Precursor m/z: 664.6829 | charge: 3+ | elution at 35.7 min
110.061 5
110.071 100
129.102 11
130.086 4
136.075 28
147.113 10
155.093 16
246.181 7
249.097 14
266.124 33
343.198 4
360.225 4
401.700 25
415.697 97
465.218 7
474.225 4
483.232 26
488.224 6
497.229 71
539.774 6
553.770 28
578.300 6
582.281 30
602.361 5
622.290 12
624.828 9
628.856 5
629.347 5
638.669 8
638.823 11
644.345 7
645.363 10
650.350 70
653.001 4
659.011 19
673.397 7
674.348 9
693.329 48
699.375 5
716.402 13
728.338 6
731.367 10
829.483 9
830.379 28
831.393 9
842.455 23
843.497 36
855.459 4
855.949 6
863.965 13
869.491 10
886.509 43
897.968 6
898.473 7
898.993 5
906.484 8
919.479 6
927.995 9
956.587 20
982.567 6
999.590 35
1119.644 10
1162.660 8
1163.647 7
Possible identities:
* HQAQIDHYLGLANK(+43.01)NVK: 90%
Mods: carbamylation on K14; Elemental formula: C87H138N28O26; Calculated monoisotopic mass: 1991.0337 Da; Error: -3.4 ppm; Bond coverage: 15 of 16; Protein's organism: Homo sapiens; Observed mass: 1991.027 Da
Assigned peaks:
110.071 → imm. H
129.102 → y1-H2O
130.086 → y1-NH3
136.075 → imm. Y
147.113 → y1
246.181 → y2
249.097 → b2-NH3
266.124 → b2
343.198 → y3-NH3
360.225 → y3
415.697 → b7++
465.218 → b4
488.224 → b8-H2O++
497.229 → b8++
553.770 → b9++
578.300 → b5
582.281 → b10++
638.823 → b11++
645.363 → y5
650.350 → y11++
659.011 → precursor-NH3+++
674.348 → b12++
693.329 → b6
699.375 → y6-NH3
716.402 → y6
731.367 → b13++
829.483 → y7
830.379 → b7
855.459 → y15-NH3++
863.965 → y15++
869.491 → y8-NH3
886.509 → y8
919.479 → y16-NH3++
927.995 → y16++
982.567 → y9-NH3
999.590 → y9
1162.660 → y10

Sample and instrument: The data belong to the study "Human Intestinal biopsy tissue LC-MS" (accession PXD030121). The specimen is from Homo sapiens. Sample conditions: material: colon biopsy tissue; clinical group: severe ulcerative colitis; treatment: none (no infliximab history). Protease for the digest: trypsin. Acquisition details: instrument Orbitrap Exploris 480, fragmentation HCD.